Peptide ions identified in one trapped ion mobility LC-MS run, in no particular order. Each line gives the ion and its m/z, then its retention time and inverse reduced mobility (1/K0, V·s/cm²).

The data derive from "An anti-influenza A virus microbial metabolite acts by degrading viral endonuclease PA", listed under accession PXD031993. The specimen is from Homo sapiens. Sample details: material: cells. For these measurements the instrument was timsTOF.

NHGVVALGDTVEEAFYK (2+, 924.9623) RT 56.3 min; 1/K0 = 1.149
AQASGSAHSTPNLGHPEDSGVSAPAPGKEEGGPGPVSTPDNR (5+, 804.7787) RT 24.4 min; 1/K0 = 1.054
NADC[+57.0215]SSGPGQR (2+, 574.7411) RT 6.5 min; 1/K0 = 0.857
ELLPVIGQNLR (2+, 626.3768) RT 61.5 min; 1/K0 = 0.958
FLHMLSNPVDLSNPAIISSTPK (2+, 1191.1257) RT 68.3 min; 1/K0 = 1.314
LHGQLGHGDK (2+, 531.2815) RT 5.0 min; 1/K0 = 0.862
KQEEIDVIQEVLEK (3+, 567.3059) RT 61.5 min; 1/K0 = 0.836
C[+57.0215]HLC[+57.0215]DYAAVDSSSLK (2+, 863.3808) RT 30.4 min; 1/K0 = 1.092
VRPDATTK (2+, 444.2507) RT 5.7 min; 1/K0 = 0.802
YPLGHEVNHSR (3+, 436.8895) RT 7.8 min; 1/K0 = 0.775
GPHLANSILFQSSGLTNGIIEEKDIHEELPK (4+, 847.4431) RT 65.0 min; 1/K0 = 1.090
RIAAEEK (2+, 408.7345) RT 3.6 min; 1/K0 = 0.801
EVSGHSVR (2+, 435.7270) RT 4.5 min; 1/K0 = 0.799
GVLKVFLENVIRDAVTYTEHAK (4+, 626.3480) RT 86.8 min; 1/K0 = 0.887
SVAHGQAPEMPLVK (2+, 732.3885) RT 28.5 min; 1/K0 = 1.039
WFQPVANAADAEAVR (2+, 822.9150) RT 49.5 min; 1/K0 = 1.063
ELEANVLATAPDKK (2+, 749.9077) RT 29.4 min; 1/K0 = 1.084
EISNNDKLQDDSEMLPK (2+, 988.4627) RT 31.3 min; 1/K0 = 1.154
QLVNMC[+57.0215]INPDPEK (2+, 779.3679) RT 44.6 min; 1/K0 = 1.044
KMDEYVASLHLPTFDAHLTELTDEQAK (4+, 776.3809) RT 67.7 min; 1/K0 = 0.892
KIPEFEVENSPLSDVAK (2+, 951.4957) RT 53.6 min; 1/K0 = 1.152
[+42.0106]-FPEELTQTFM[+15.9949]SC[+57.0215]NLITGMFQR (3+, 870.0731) RT 78.0 min; 1/K0 = 0.972
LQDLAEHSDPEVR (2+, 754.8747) RT 18.3 min; 1/K0 = 1.039
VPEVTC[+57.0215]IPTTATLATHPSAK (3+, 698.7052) RT 44.2 min; 1/K0 = 0.971
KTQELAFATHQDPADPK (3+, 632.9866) RT 19.7 min; 1/K0 = 0.926
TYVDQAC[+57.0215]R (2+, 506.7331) RT 9.3 min; 1/K0 = 0.849
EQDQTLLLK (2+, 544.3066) RT 32.1 min; 1/K0 = 0.921
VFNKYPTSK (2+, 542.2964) RT 9.8 min; 1/K0 = 0.885
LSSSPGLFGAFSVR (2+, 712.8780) RT 67.5 min; 1/K0 = 0.998
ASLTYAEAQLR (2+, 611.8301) RT 34.1 min; 1/K0 = 0.930
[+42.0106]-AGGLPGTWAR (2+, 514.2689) RT 36.4 min; 1/K0 = 0.843
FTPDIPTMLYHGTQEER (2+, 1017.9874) RT 56.4 min; 1/K0 = 1.212
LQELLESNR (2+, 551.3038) RT 26.5 min; 1/K0 = 0.908
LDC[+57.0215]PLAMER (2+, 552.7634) RT 33.6 min; 1/K0 = 0.886
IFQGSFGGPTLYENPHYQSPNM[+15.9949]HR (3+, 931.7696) RT 42.3 min; 1/K0 = 1.060
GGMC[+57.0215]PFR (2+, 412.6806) RT 21.9 min; 1/K0 = 0.765
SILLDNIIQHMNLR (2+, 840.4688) RT 78.9 min; 1/K0 = 1.102
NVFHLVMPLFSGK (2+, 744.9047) RT 76.5 min; 1/K0 = 1.049
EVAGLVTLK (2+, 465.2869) RT 39.4 min; 1/K0 = 0.827
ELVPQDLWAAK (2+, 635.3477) RT 59.0 min; 1/K0 = 0.956
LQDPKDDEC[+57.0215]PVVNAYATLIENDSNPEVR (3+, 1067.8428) RT 68.9 min; 1/K0 = 1.084
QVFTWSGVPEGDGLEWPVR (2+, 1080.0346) RT 79.7 min; 1/K0 = 1.220
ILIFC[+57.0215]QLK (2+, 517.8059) RT 59.2 min; 1/K0 = 0.855
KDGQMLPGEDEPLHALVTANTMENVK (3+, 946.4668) RT 56.6 min; 1/K0 = 1.057
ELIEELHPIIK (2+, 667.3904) RT 50.6 min; 1/K0 = 0.995
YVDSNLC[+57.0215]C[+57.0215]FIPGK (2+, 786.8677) RT 54.2 min; 1/K0 = 1.031
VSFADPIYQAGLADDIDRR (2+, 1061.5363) RT 61.0 min; 1/K0 = 1.235
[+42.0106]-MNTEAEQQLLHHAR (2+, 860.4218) RT 39.8 min; 1/K0 = 1.147
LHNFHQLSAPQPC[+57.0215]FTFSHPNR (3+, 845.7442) RT 38.1 min; 1/K0 = 1.017
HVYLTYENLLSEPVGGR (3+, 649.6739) RT 58.5 min; 1/K0 = 0.964
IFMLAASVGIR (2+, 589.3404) RT 68.1 min; 1/K0 = 0.913
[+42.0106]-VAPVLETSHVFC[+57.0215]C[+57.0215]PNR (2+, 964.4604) RT 66.5 min; 1/K0 = 1.195
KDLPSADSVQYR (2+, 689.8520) RT 18.0 min; 1/K0 = 0.990